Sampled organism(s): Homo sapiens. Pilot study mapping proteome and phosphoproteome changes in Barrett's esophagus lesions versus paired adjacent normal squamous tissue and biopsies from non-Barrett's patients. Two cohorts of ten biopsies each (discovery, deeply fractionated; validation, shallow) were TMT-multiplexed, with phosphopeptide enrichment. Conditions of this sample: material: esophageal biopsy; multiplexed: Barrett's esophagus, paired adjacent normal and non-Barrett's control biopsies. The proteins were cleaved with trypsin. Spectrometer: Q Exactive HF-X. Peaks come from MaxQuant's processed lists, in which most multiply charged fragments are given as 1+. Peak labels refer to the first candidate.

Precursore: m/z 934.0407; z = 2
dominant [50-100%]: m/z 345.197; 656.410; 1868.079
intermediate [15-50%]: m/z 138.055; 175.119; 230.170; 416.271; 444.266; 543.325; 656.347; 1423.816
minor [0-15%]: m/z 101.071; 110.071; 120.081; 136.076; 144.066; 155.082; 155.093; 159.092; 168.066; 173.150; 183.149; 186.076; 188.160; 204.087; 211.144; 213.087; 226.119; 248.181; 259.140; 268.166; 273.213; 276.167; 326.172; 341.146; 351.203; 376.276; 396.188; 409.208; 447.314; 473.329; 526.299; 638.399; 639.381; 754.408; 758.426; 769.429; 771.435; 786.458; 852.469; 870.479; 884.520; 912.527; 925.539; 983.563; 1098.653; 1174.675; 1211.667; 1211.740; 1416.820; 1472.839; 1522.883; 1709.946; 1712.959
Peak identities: {"y1 +R": 175.119, "y2 +T": 276.167, "y5 +PGI": 543.325, "y6 +L": 656.410, "y7 +D": 771.435, "y8 +I": 884.520, "y10 +TL": 1098.653, "y11 +L": 1211.740, "y13 +PD": 1423.816, "y14 +V": 1522.883, "b1 +(tmt)-D": 345.197, "b2 +V": 444.266, "b4 +PD": 656.347, "b5 +L": 769.429, "b6 +T": 870.479, "b7 +L": 983.563, "b9 +ID": 1211.667, "y2-NH3": 259.140, "y5-NH3": 526.299, "y6-H2O": 638.399, "y6-NH3": 639.381, "y7-NH3": 754.408, "b6-H2O": 852.469, "a2": 416.271, "PG internal": 155.082, "LP-CO internal": 183.149, "LP internal": 211.144, "PD internal": 213.087, "LPG internal": 268.166, "PDL internal": 326.172, "tag ion": 230.170}
Best match: (tmt)-DVPDLTLIDLPGITR
How sure: 99%
Theoretical neutral mass: 1866.0665 Da
Precursor error: +0.2 ppm
Share of listed intensity explained: 67%
Backbone bonds with an ion: 11 of 14
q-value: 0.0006
Precursor neutral mass: 1866.067 Da
Stretches of unproven order: P3-D4, P11-I13